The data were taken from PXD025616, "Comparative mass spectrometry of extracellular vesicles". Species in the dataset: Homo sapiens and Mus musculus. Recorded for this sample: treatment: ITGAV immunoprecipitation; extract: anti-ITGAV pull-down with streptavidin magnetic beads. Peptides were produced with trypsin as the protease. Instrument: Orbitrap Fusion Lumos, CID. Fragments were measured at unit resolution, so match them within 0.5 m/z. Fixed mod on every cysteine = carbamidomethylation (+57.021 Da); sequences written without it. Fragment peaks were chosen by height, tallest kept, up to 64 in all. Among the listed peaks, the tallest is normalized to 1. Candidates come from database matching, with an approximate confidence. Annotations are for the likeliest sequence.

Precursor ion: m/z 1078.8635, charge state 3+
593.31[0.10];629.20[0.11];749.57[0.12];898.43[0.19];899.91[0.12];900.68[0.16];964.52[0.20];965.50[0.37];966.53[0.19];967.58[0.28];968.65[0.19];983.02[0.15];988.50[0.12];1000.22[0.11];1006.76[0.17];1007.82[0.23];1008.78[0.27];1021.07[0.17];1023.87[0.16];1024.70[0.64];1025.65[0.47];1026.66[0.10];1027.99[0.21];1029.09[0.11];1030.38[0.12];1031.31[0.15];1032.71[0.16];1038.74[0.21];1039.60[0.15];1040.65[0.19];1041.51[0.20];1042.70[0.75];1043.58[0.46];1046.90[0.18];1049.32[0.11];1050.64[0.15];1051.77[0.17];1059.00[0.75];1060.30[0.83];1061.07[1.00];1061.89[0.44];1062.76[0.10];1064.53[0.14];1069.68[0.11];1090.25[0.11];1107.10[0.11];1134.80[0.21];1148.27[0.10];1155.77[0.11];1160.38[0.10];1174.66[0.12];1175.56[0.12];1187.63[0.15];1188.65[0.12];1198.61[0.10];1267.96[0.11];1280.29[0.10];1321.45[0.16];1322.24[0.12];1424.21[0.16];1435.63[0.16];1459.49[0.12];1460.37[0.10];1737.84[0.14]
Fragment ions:
y_7 629.20
y_11 967.58
y_12 1024.70
y_13 1187.63
y_17 2+ 749.57
y_20 2+ 899.91
y_27 2+ 1321.45
b_6 593.31
b_11 1160.38
b_13 1435.63
b_19 2+ 988.50
b_20 2+ 1023.87
b_25 2+ 1267.96
b_30 2+ 1459.49
y_11 isotope 968.65
y_12 isotope 1025.65
y_13 isotope 1188.65
Possible peptides:
1. GYPGFAPSYGYQFPGFPAAAYGPVAAAAVAAAR picked at isotope +1 (40%)
2. GYPGFAPSYGYQ[+0.9840]FPGFPAAAYGPVAAAAVAAAR (20%)
Precursor neutral mass: 3233.569 Da (M+1 peak)